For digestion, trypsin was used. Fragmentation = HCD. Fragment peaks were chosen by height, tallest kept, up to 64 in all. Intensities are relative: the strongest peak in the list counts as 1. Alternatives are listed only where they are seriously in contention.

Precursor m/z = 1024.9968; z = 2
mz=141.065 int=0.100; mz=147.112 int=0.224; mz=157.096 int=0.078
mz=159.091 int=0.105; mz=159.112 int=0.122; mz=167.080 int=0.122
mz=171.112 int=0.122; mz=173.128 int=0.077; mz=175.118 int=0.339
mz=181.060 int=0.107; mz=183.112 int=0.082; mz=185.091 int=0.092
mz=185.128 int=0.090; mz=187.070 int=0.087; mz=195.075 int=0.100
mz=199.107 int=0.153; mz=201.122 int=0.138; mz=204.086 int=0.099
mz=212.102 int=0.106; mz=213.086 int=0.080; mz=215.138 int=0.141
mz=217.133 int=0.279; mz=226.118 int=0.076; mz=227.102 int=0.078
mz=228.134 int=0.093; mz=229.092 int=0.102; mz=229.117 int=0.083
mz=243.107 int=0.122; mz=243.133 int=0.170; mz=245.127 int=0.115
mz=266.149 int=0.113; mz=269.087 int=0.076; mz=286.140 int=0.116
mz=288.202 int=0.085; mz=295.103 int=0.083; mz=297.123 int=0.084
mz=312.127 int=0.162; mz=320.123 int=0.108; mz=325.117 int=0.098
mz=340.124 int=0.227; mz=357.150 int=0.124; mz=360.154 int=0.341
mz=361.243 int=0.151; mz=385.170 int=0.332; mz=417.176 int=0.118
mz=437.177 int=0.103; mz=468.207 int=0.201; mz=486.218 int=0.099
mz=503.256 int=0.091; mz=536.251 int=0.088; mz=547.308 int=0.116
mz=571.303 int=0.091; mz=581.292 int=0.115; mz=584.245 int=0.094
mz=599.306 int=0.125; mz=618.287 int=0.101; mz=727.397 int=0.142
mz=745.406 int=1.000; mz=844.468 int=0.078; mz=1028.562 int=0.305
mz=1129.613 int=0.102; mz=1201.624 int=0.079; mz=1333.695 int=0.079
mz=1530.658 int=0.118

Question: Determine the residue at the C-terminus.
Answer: Lysine, i.e. K.

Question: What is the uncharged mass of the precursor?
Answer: It is 2047.979 Da, since (m/z − 1.00728) × 2 gives that value.

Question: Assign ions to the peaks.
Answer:
147.112: y1+ +K
361.243: y3+ +TL
547.308: y5+ +GE
745.406: y7+ +PT
844.468: y8+ +V
1028.562: y10+ +PS
1129.613: y11+ +T
1333.695: y13+ +GF
243.107: b3+ +AGN
357.150: b4+ +N
727.397: y7-H2O+
340.124: b4-NH3+
437.177: b5-NH3+
584.245: b6-NH3+
286.140: int(TPS)
320.123: int(FDG)
360.154: int(PFD)
385.170: int(PTGE)
417.176: int(PFDG)
486.218: int(PTGET)

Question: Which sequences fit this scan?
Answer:
1. AGNNPFDGFTPSVPTGETLK 99%

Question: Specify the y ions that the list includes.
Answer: y1, y3, y5, y7, y8, y10, y11 and y13.